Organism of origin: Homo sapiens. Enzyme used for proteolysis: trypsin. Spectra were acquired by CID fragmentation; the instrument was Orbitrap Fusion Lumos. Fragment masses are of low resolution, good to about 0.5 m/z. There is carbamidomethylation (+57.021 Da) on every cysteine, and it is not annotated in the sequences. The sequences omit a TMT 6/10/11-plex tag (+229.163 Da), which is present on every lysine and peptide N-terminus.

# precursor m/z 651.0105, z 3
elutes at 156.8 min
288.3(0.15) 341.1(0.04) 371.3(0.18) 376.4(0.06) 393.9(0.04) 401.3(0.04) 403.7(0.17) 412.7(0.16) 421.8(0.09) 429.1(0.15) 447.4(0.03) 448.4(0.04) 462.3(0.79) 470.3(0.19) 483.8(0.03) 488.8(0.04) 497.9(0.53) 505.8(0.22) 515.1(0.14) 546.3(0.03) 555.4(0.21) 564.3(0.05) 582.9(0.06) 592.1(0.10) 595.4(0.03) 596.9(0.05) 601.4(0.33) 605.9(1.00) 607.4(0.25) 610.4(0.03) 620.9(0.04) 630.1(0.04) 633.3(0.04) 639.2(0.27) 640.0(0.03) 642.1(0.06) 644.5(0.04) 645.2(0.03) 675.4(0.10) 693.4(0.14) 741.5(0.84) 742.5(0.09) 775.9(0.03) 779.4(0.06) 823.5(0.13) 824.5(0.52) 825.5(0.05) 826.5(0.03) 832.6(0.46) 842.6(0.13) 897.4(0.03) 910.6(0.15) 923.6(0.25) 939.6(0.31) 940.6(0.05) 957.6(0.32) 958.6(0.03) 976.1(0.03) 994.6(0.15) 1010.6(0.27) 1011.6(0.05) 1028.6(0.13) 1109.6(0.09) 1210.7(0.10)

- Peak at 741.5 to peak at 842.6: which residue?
  Observed 101.1, residue mass 101.0, matched to threonine (T).

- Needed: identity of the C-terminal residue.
  Leucine or isoleucine, written L/I.

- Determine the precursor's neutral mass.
  1950.010 Da, where the mass equals 3 times (m/z − 1.00728).

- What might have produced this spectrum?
  QSFTMVADTPENLRL
Confidence: 0.99

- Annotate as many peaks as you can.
  288.3 y2, 371.3 y6^2+, 401.3 y3, 412.7 y7-18^2+ or b5^2+, 421.8 y7^2+, 462.3 b6^2+, 470.3 y8-18^2+, 488.8 b7-18^2+, 497.9 b7^2+, 505.8 y9-18^2+, 515.1 y9^2+, 546.3 b8-18^2+, 555.4 b8^2+ or y10-18^2+, 596.9 b9-18^2+, 605.9 b9^2+, 620.9 y11-18^2+, 630.1 y11^2+, 644.5 y5, 675.4 b4-18, 693.4 b4, 741.5 y6, 742.5 y6 M+1, 775.9 b12^2+, 823.5 b13-18^2+, 824.5 b5, 832.6 b13^2+, 842.6 y7, 910.6 b14^2+, 923.6 b6, 957.6 y8, 958.6 y8 M+1, 994.6 b7, 1010.6 y9-18, 1028.6 y9, 1109.6 b8, 1210.7 b9

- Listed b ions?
  b4, b5, b6, b7, b8, b9, b12, b13 and b14.

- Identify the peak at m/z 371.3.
  That peak, m/z 371.3, is y6^2+: the last 6 residues (PENLRL), charge 2+.

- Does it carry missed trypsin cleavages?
  1 left uncut: after R14.

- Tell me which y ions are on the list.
  y2, y3, y5, y6, y7, y8, y9 and y11.